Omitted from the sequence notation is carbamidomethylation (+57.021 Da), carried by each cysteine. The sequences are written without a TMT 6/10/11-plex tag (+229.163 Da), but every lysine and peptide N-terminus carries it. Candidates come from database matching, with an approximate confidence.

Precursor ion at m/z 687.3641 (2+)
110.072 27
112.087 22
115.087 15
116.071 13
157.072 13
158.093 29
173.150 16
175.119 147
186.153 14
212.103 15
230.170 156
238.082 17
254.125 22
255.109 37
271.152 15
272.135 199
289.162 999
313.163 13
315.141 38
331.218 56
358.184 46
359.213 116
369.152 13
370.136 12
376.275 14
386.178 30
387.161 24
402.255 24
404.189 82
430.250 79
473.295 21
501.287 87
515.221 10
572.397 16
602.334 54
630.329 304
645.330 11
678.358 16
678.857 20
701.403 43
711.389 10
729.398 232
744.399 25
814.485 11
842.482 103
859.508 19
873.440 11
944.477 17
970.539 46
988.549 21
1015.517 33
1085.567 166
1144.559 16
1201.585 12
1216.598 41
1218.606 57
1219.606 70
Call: EAAEVLQN[Deamidated]NR, probability 0.99
Intensity explained: 85%
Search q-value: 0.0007
Stretches of unproven order: none
Peak labels: Imm-R-17 112.087; y1-17 158.093; y1 175.119; intact tag 230.170; y2-18 271.152; y2-17 272.135; y2 289.162; a1 331.218; b1 359.213; y3-18 386.178; y3-17 387.161; a2 402.255; y3 404.189; b2 430.250; a3 473.295; b3 501.287; y4-17 515.221; a4 602.334; b4 630.329; y5 645.330; precursor-18^2+ 678.358; precursor-17^2+ 678.857; a5 701.403; b5-18 711.389; b5 729.398; y6 744.399; a6 814.485; b6 842.482; y7 873.440; y8 944.477; b7 970.539; y9 1015.517; b8 1085.567

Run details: This sample is of Rattus norvegicus origin. Thermal proteome profiling is applied to tissues from animals dosed with the histone deacetylase inhibitor panobinostat, and to whole blood, to map proteome-wide thermal stability and organ-specific target and off-target engagement. Samples heated across a temperature range are multiplexed with TMT10 labels, so each run holds several temperature points. The enzyme used for digestion was trypsin. Instrument and fragmentation method: Q Exactive, HCD.